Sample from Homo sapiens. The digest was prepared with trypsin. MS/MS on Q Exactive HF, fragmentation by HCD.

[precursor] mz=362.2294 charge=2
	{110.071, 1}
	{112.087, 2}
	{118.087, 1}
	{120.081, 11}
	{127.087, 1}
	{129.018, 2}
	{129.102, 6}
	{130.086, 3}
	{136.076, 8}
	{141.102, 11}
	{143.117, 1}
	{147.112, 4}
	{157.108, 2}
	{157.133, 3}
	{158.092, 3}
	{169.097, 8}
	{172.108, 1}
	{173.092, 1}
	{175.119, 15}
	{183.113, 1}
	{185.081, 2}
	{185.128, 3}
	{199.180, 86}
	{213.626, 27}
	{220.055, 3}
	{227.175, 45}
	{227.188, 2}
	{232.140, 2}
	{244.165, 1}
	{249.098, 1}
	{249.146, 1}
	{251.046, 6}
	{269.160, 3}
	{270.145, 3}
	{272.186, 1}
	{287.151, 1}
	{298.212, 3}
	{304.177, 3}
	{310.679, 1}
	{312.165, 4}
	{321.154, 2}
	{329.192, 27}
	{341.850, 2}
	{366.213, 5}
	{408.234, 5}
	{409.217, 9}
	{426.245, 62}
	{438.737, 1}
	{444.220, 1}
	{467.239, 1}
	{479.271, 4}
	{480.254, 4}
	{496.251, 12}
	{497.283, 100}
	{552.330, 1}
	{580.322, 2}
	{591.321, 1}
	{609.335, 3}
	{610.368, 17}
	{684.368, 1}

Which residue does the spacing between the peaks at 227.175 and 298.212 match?
Here the gap is 71.037, a match for alanine (A) with its residue mass of 71.037.

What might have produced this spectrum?
LLAPPGR, probability 0.99

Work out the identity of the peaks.
immonium R-NH3 112.09; internal-AP-CO 141.10; y1-H2O 157.11; internal-LA-CO 157.13; y1-NH3 158.09; internal-AP 169.10; y1 175.12; internal-LA 185.13; a2 199.18; y4++ 213.63; b2 227.18; y2 232.14; y5++ 249.15; b3 298.21; y3-NH3 312.17; y3 329.19; y4-H2O 408.23; y4-NH3 409.22; y4 426.25; y5-NH3 480.25; y5 497.28; y6 610.37

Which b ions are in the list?
b2 and b3.

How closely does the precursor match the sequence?
By calculation the m/z is 362.2292, which means an error of +0.5 ppm.

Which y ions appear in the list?
y1, y2, y3, y4, y5 and y6.

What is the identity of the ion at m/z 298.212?
Ion b3 is the peak at m/z 298.212: the first 3 residues (LLA), charge 1+.